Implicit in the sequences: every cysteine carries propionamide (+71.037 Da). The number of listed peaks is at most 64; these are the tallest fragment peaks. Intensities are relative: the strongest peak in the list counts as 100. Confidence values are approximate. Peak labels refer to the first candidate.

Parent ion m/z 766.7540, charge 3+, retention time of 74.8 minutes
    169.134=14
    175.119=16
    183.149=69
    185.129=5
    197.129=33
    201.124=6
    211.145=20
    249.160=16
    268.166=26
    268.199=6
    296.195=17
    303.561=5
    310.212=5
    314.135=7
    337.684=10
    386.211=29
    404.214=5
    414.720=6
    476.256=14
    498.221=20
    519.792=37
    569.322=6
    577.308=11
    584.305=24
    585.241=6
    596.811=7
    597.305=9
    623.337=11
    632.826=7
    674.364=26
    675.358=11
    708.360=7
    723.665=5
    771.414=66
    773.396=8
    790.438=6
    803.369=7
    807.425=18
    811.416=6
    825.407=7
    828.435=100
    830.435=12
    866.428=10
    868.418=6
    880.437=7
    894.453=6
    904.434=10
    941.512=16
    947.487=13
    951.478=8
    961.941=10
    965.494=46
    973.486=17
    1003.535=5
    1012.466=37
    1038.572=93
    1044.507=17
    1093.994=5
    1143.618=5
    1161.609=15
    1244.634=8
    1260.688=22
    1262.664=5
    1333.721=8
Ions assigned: 175.12 -> y1 +R; 577.31 -> y5; 674.36 -> y6 +P; 337.68 -> y6^2; 771.41 -> y7 +P; 386.21 -> y7^2; 828.44 -> y8 +G; 414.72 -> y8^2; 941.51 -> y9 +I; 1038.57 -> y10 +P; 519.79 -> y10^2; 569.32 -> y11^2 +V; 866.43 -> b9; 965.49 -> b10 +V; 1161.61 -> b12 +PV; 1260.69 -> b13 +V; 811.42 -> y8-NH3; 947.49 -> b10-H2O; 1143.62 -> b12-H2O; 169.13 -> int VP-CO; 183.15 -> int PI-CO; 197.13 -> int VP; 211.15 -> int PI; 268.17 -> int PIG; 296.20 -> int VPV; 310.21 -> int PIV; 314.14 -> int PTD; 498.22 -> int PSPTD; 597.31 -> int PPPTGF; 623.34 -> int PTDPIV
Peptide call: ASPSPTDPIVPVVPIGPPPTGFR, 90%
PTMs: none
Formula: C107H168N26O30
Calculated mass: 2297.2420 Da
Bonds covered: 10 of 22
Taxon: Bos taurus

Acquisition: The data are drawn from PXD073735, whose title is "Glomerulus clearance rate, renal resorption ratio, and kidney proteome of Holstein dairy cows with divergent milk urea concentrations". The sample was taken from Bos taurus. Recorded for this sample: strain: German Holstein; material: kidney cortex and medulla; medium: total mixed ration, 15% crude protein. Digestion protease: trypsin. Instrument: Q Exactive HF.